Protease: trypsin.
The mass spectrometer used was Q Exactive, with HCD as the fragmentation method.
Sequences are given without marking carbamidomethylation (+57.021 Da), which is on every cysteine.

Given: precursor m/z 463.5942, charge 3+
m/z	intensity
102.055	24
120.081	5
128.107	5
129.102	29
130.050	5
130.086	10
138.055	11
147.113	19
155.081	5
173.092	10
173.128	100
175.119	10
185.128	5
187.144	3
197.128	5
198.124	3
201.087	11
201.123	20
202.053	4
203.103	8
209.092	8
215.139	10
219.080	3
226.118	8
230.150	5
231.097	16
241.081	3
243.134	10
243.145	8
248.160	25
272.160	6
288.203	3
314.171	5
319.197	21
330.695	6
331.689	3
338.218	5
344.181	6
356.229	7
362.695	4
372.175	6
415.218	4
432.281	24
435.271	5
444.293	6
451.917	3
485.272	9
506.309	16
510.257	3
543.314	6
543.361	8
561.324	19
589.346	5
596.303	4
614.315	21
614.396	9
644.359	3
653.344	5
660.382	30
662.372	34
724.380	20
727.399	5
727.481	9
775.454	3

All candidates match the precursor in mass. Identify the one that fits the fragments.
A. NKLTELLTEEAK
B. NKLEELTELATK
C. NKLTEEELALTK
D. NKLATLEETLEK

NKLEELTELATK, option B.

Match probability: 99%
Fragment matches: 102.055 = imm. E | 129.102 = y_1-18 | 130.086 = y_1-17 | 147.113 = y_1 | 226.118 = b_2-17 | 230.150 = y_2-18 | 243.145 = b_2 | 248.160 = y_2 | 272.160 = y_5-18^2 | 314.171 = internal ELA | 319.197 = y_3 | 331.689 = y_6^2 | 338.218 = b_3-18 | 344.181 = internal ELT | 356.229 = b_3 | 372.175 = internal LEE | 415.218 = internal TELA | 432.281 = y_4 | 485.272 = b_4 | 543.314 = y_5-18 | 561.324 = y_5 | 596.303 = b_5-18 | 614.315 = b_5 | 644.359 = y_6-18 | 662.372 = y_6 | 727.399 = b_6 | 775.454 = y_7
Another precursor seems to contribute: SIAM(ox)AFLR, charge 2, m/z 462.75; its peaks: 175.119 = y_1 | 201.123 = b_2 | 288.203 = y_2 | 435.271 = y_3 | 506.309 = y_4 | 653.344 = y_5 | 724.380 = y_6